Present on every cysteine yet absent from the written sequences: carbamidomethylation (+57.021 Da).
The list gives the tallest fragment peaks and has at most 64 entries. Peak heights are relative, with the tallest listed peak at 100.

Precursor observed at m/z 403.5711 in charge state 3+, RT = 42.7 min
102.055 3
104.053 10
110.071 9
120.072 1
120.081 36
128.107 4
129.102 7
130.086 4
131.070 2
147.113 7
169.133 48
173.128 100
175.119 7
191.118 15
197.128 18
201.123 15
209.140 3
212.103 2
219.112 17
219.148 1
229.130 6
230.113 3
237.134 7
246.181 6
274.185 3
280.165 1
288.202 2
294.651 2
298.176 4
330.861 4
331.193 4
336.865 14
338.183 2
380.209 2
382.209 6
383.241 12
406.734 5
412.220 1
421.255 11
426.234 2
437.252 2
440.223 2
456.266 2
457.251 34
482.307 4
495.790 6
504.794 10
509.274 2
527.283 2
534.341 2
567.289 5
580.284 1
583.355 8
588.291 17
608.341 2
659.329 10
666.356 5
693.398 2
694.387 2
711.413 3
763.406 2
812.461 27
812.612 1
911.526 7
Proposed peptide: SLPVTQTVHVK
Confidence in the match: secure, 99%
Mods: none
Formula: C54H93N15O16
Explained intensity: 61%
Backbone bonds with an ion: 9 of 10
Measured neutral mass: 1207.691 Da
Peptide ends: one end was not made by the enzyme
Order taken from the database: S1-L2
Annotation:
imm H	110.071
y1-H2O	129.102
y1-NH3	130.086
y1	147.113
internal PV-CO	169.133
a2	173.128
internal PV	197.128
b2	201.123
internal VH-CO	209.140
internal TQ-H2O	212.103
internal TQ	230.113
internal VH	237.134
y2	246.181
b3-H2O	280.165
b3	298.176
y9+++	336.865
internal TVH	338.183
y3	383.241
y7++	406.734
internal PVTQ	426.234
internal TVHV	437.252
y8++	456.266
y4	482.307
y9-H2O++	495.790
y9++	504.794
internal PVTQT	527.283
y5	583.355
b6-H2O	608.341
y6-H2O	693.398
y6-NH3	694.387
y6	711.413
y7	812.461
y8	911.526

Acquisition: Organism: Marchantia polymorpha. Sample details: run type: fraction series; material: thallus with rhizoids; pooled conditions: Tak-1, Tak-2, Mpfer-1, Mpmri-1; extract: strong cation exchange fractionation; fraction: SCX fraction 8. The enzyme used for digestion was trypsin. The fragmentation method was HCD, and the measurements were made on Q Exactive Plus.